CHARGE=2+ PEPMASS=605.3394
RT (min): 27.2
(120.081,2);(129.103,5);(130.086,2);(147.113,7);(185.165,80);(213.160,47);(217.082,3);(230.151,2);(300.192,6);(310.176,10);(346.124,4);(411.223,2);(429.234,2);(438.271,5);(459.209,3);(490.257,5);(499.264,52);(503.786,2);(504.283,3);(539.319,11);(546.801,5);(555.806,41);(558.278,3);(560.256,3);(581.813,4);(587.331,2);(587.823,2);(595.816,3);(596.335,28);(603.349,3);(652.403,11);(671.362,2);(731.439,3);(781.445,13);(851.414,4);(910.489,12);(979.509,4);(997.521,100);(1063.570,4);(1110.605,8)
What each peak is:
* 129.103 = y1-H2O
* 130.086 = y1-NH3
* 147.113 = y1
* 185.165 = a2
* 213.160 = b2
* 217.082 = int. SE
* 230.151 = int. TK
* 300.192 = b3
* 310.176 = y2
* 346.124 = int. SEE
* 411.223 = b4-H2O
* 429.234 = b4
* 438.271 = y3
* 459.209 = int. LSEE
* 490.257 = y8-H2O^2+
* 499.264 = y8^2+
* 539.319 = y4
* 546.801 = y9-H2O^2+
* 555.806 = y9^2+
* 558.278 = b5
* 596.335 = parent-H2O^2+
* 652.403 = y5
* 671.362 = b6
* 781.445 = y6
* 910.489 = y7
* 979.509 = y8-H2O
* 997.521 = y8
* 1063.570 = b9
* 1110.605 = y9
Best candidate: VLSEELTKYK, probability 99%
Modified residues: none; Calculated monoisotopic mass: 1208.6653 Da; Intensity explained: 94%; Cleavages seen: 9 of 9; Residues the ladder does not order: none

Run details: Sample details: run type: standard. Method used for fragmentation: HCD. Origin: chemical peptide synthesis.